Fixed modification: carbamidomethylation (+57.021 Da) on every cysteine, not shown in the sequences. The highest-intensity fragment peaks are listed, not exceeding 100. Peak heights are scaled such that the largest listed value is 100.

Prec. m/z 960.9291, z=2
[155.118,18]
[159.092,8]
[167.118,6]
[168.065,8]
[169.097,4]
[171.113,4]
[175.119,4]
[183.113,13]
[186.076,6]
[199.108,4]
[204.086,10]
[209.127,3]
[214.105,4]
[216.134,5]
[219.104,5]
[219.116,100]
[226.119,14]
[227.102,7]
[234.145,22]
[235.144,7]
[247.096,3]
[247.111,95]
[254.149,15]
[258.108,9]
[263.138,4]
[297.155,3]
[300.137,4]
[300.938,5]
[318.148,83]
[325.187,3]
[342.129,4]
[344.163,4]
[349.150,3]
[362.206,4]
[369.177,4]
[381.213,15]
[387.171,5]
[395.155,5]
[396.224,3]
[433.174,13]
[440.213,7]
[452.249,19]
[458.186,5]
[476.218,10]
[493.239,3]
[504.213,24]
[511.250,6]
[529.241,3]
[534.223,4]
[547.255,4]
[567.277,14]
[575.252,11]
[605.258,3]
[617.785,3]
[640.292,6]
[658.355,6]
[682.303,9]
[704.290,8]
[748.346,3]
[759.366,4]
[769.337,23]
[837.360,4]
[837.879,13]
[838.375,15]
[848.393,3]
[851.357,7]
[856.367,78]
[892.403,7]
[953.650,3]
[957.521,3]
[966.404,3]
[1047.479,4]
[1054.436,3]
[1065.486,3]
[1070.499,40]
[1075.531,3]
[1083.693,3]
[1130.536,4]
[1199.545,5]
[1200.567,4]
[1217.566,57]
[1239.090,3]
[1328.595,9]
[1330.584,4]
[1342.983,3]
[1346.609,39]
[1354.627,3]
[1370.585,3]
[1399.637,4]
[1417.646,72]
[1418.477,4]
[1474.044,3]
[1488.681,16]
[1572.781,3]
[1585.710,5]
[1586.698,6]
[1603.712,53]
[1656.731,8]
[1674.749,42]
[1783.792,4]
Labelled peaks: int. VA = 171.113 | b2-64 = 183.113 | y2-18 = 216.134 | a2 = 219.116 | y2 = 234.145 | b2 = 247.111 | b3-64 = 254.149 | int. ADA = 258.108 | b3-18 = 300.137 | b3 = 318.148 | int. FK(hib) = 362.206 | b4-64 = 369.177 | y3 = 381.213 | b4 = 433.174 | b5-64 = 440.213 | y4 = 452.249 | a5 = 476.218 | b5 = 504.213 | b6-64 = 511.250 | a6 = 547.255 | y5 = 567.277 | b6 = 575.252 | b7-64 = 640.292 | y6 = 682.303 | b7 = 704.290 | y7 = 769.337 | y15(2+) = 837.879 | y15(2+) isotope = 838.375 | b8 = 851.357 | y8 = 856.367 | b9-18 = 1047.479 | b9 = 1065.486 | y9 = 1070.499 | y10 = 1217.566 | y11-18 = 1328.595 | y11 = 1346.609 | y12-18 = 1399.637 | y12 = 1417.646 | y13 = 1488.681 | y14-18 = 1585.710 | y14 = 1603.712 | y15-18 = 1656.731 | y15 = 1674.749
First choice: M(ox)VADAAEFK(hib)SSDDAFSK (90%)
Error: -1.2 ppm; Explained intensity: 79%; Cleavages seen: 14 of 16; Order taken from the database: M1-V2, S16-K17

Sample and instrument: Conditions of this sample: organism: Botrytis cinerea; strain: B05.10; material: mycelium; genotype: wild type; medium: YEPD; extract: anti-lactyllysine enriched tryptic peptides. The proteins underwent trypsin digestion. Instrument: Q Exactive HF (fragmentation by HCD).